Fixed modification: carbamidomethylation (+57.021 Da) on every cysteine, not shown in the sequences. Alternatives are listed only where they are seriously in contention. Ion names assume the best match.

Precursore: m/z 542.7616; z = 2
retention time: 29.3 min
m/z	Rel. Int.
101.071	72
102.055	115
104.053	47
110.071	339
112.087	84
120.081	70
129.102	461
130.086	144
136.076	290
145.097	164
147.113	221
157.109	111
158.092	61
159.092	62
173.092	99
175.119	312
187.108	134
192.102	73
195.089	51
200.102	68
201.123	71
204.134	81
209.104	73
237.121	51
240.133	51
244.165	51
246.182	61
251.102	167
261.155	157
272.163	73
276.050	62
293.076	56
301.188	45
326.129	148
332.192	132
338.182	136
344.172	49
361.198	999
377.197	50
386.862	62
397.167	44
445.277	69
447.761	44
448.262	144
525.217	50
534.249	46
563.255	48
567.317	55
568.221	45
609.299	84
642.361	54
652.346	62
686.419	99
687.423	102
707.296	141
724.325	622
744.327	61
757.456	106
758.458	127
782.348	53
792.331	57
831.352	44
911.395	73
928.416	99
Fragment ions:
175.119 → y1 +R
361.198 → y2 +W
928.416 → y7
609.299 → b5
724.325 → b6 +D
157.109 → y1-H2O
158.092 → y1-NH3
344.172 → y2-NH3
911.395 → y7-NH3
707.296 → b6-NH3
534.249 → precursor-NH3(2+)
568.221 → int(PPEED)
102.055 → immonium E
112.087 → immonium R-NH3
159.092 → immonium W
Best candidate: RPPEEDWR, almost certain, 99%
Modifications: none; Elemental formula: C47H69N15O15; Calculated mass: 1083.5098 Da; Precursor mass error: -1.0 ppm; Backbone bonds with an ion: 4 of 7; Protein match: RNA-binding protein 12B (RBM12B, Q8IXT5); Position in protein: 669-676; Organism: Homo sapiens; Residues whose order the peaks leave open: P2-E5
Likely also present: MGHAGAIIAGGK, charge 2, m/z 541.79; its peaks: y1 147.113, y2 204.134, y3 261.155, b3 326.129, y4 332.192, b4 397.167, y5 445.277, y8 686.419, y9 757.456

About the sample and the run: This sample is of Homo sapiens origin. Sample conditions: strain: VCaP; material: prostate cancer cell line. Cleavage enzyme: trypsin. Fragmentation: HCD; instrument: Q Exactive Plus.